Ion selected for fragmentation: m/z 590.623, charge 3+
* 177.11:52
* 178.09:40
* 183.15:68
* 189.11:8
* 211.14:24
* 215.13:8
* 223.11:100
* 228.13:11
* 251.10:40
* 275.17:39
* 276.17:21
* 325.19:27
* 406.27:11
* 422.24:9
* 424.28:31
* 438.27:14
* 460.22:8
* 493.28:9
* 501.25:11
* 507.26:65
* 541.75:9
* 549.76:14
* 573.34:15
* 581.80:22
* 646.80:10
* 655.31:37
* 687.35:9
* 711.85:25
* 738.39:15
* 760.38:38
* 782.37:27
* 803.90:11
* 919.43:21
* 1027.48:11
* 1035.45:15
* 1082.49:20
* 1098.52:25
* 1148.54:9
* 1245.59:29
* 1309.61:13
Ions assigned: 275.17 -> y2 | 422.24 -> y3 | 493.28 -> y4 | 782.37 -> y7 | 919.43 -> y8 | 460.22 -> y8^2+ | 1082.49 -> y9 | 541.75 -> y9^2+ | 1309.61 -> y11 | 655.31 -> y11^2+ | 711.85 -> y12^2+ | 760.38 -> y13^2+ | 507.26 -> y13^3+ | 803.90 -> y14^2+ | 251.10 -> b2 | 646.80 -> y11-NH3^2+ | 223.11 -> a2 | 183.15 -> internal PI-CO | 211.14 -> internal PI | 228.13 -> internal IN | 276.17 -> internal FK | 325.19 -> internal PIN | 438.27 -> internal PINL | 738.39 -> internal PINLYH
Putative peptide: YSPINLYHSSDAFKQ
Certainty: high, 99%
Chemical formula: C81H116N20O25
Monoisotopic mass: 1768.8420 Da
Matched intensity: 68%
Bonds covered: 10 of 14
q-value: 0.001
Protein match: Contactin-5 (CNTN5, O94779)
Location: 77-91
Species: Homo sapiens
Precursor neutral mass: 1768.847 Da
Residues the ladder does not order: N5-L6, S9-D11, K14-Q15

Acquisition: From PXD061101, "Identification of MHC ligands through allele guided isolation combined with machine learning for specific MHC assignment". Source organism: Homo sapiens. Recorded for this sample: strain: LP-1; material: cell line MHC class I immunopeptides; extract: 35% acetonitrile C18 elution. No protease was added before measurement. Tandem mass spectra were obtained on Q Exactive by means of HCD fragmentation.